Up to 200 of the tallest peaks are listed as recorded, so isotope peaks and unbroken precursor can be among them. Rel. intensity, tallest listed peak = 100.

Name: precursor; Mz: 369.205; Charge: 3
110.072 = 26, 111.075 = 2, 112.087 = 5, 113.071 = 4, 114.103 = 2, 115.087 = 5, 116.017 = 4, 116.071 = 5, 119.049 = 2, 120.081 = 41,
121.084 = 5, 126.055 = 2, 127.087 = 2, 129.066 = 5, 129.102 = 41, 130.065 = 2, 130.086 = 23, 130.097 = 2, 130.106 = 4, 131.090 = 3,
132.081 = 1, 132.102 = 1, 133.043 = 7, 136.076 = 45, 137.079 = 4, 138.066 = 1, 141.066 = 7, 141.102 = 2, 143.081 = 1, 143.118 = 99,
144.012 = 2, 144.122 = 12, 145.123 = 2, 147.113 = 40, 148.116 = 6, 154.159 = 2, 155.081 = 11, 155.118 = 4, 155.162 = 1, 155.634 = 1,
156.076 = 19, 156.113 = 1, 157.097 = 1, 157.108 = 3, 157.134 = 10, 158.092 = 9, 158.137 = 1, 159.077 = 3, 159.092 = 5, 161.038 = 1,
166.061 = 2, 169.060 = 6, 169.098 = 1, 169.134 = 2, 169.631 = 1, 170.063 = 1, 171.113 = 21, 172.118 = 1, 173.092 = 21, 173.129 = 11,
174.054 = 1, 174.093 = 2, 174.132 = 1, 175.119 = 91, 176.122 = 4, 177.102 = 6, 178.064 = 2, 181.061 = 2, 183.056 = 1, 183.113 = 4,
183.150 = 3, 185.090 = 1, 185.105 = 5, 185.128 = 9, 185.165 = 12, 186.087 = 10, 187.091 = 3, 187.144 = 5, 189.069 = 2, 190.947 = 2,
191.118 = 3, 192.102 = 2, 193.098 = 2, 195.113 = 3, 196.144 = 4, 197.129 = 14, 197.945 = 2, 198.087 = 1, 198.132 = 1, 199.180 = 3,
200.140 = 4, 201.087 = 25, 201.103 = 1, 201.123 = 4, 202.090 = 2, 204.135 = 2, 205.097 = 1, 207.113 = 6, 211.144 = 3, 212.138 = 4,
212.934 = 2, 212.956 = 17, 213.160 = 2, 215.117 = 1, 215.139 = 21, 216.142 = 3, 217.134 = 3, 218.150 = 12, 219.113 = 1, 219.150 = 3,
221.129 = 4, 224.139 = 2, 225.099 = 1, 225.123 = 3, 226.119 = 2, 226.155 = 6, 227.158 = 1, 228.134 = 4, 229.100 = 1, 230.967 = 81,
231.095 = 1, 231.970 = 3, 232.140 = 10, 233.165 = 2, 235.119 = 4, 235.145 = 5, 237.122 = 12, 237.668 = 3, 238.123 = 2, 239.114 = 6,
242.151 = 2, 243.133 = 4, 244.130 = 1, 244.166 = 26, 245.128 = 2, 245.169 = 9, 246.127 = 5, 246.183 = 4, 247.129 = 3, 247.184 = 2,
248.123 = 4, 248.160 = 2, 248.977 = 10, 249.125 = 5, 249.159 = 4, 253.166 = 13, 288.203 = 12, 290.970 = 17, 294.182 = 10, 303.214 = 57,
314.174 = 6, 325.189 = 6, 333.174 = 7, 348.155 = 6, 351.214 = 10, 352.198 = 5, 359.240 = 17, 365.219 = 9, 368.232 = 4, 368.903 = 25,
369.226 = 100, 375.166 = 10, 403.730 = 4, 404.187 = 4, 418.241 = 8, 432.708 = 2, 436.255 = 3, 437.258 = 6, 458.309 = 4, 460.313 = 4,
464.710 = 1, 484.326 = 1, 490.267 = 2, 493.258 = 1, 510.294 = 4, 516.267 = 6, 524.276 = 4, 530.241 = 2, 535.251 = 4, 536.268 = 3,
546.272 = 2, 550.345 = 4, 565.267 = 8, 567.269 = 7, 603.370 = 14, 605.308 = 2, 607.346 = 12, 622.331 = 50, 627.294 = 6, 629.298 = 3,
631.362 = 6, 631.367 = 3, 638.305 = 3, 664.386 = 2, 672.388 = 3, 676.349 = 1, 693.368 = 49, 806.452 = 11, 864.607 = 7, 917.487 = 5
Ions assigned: 112.087 Imm-R-NH3, 120.081 Imm-F, 121.084 Imm-F isotope, 143.118 a2+, 144.122 a2+ isotope, 145.123 a2+ 2nd isotope, 157.108 y1-H2O+, 158.092 y1-NH3+, 171.113 b2+, 172.118 b2+ isotope, 175.119 y1+, 176.122 y1+ isotope, 242.151 int. LAG, 303.214 y2+, 403.730 y7++, 418.241 y3+, 605.308 y5-NH3+, 622.331 y5+, 693.368 y6+, 806.452 y7+, 917.487 y8-H2O+
Call: VAELAGFDKR
Confidence: 0.99
Molecular formula: C49H80N14O15; Monoisotopic mass: 1104.5928 Da; Backbone bonds with an ion: 7 of 9; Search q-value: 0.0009; Order not shown by the fragments: V1-A2, G6-F7

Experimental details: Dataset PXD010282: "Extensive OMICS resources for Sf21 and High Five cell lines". The study covers Spodoptera frugiperda and Trichoplusia ni. Sample details: strain: Sf21; material: cells; extract: tryptic peptides, high pH reversed-phase prefractionated; method: MaxQuant Andromeda peak list, HCD FTMS. The protease here was trypsin. The peak lists were processed by MaxQuant, which moves fragments of known charge to their 1+ m/z.